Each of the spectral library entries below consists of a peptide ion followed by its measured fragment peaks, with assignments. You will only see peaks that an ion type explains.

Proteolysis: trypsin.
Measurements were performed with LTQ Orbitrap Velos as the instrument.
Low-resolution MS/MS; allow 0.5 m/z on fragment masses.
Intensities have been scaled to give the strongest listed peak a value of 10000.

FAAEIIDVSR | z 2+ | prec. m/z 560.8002
219.1 1567 [b2],
419.2 2289 [b4],
476.4 3840 [y4],
532.4 4446 [b5],
589.4 10000 [y5],
590.4 1273 [y5+i],
645.5 2798 [b6],
702.5 5234 [y6],
831.5 2668 [y7],
859.5 1158 [b8],
902.5 5645 [y8]
How sure: 99%

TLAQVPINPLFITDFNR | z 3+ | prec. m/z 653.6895
436.3 10000 [y3],
437.3 2169 [y3+i],
467.6 3049 [b9²⁺],
513.3 6831 [b5 or y8²⁺],
524.4 5229 [b10²⁺],
551.3 6216 [y4],
598.1 8594 [b11²⁺],
705.0 4470 [b13²⁺],
715.2 2505 [y12-H2O²⁺],
723.8 7642 [y12²⁺],
765.4 7876 [y6],
766.5 2493 [y6+i],
773.6 2133 [y13²⁺],
837.5 3962 [b8 or y14²⁺],
912.4 7578 [y7],
913.5 3186 [y7+i],
1047.6 2332 [b10]
How sure: 99%

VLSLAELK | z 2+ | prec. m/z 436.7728
185.2 2003 [a2],
213.1 2358 [b2],
260.2 335 [y2],
300.3 266 [b3],
389.3 304 [y3],
395.3 287 [b4-H2O],
413.4 389 [b4],
427.9 8330 [p-H2O²⁺],
460.3 616 [y4],
484.4 274 [b5],
573.4 464 [y5],
660.4 10000 [y6],
661.5 2260 [y6+i],
773.5 299 [y7]
How sure: 99%